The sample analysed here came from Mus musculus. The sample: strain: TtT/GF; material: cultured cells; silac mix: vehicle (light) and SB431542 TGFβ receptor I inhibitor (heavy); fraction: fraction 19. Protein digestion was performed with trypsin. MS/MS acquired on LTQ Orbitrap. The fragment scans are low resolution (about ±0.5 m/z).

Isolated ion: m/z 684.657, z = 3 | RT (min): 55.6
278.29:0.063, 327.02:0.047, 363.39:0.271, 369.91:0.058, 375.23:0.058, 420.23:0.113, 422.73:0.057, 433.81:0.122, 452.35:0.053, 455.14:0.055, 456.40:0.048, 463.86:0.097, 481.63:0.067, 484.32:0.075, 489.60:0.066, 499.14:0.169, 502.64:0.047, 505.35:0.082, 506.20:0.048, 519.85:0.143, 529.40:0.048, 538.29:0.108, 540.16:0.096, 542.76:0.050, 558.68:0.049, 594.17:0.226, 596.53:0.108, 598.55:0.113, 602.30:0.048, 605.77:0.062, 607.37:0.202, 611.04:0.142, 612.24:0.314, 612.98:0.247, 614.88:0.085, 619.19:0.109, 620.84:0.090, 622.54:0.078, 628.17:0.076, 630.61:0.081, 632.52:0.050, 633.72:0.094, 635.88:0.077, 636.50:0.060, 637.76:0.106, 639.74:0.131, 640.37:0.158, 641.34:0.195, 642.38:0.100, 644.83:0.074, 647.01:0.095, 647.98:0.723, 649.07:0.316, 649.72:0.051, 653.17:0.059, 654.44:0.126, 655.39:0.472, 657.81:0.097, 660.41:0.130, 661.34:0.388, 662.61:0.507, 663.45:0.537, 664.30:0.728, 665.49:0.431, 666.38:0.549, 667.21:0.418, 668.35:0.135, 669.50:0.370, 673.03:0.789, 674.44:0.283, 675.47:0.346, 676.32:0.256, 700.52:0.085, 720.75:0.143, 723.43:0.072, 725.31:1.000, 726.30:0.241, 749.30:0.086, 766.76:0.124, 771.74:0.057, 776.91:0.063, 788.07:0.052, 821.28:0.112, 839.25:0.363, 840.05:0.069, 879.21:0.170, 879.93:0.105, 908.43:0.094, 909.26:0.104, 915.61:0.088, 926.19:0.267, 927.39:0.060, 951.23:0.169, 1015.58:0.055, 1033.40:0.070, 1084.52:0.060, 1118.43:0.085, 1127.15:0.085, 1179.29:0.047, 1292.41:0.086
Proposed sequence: C(+57.02)K(+6.02)PGYWGLSASNPEGC(+57.02)TR(+6.02)
Assignment confidence: good
PTMs: carbamidomethylation on C1, a heavy SILAC label on K2, carbamidomethylation on C16 and a heavy SILAC label on R18
Formula: C74[13C]12H130N26O28S2
Theoretical neutral mass: 2050.9392 Da
Explained intensity: 32%
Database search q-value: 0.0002
From protein: Laminin subunit alpha-5 (Lama5, Q61001)
Residues: 764-781
Species: Mus musculus
Residues whose order the peaks leave open: C1-K2, P3-Y5, W6-L8, S9-A10, G15-R18
Explained peaks: y6++ 363.39, y7++ 420.23, y8++ 463.86, y4 499.14, y10++ 542.76, b5-H2O 594.17, b11++ 607.37, b5 612.24, y5 628.17, b12-H2O++ 655.39, b12++ 664.30, y13++ 720.75, y6 725.31, y6 13C 726.30, y7-H2O 821.28, y7 839.25, y7 13C 840.05, y16++ 879.21, y8-H2O 908.43, y8-NH3 909.26, y8 926.19, y8 13C 927.39, y10 1084.52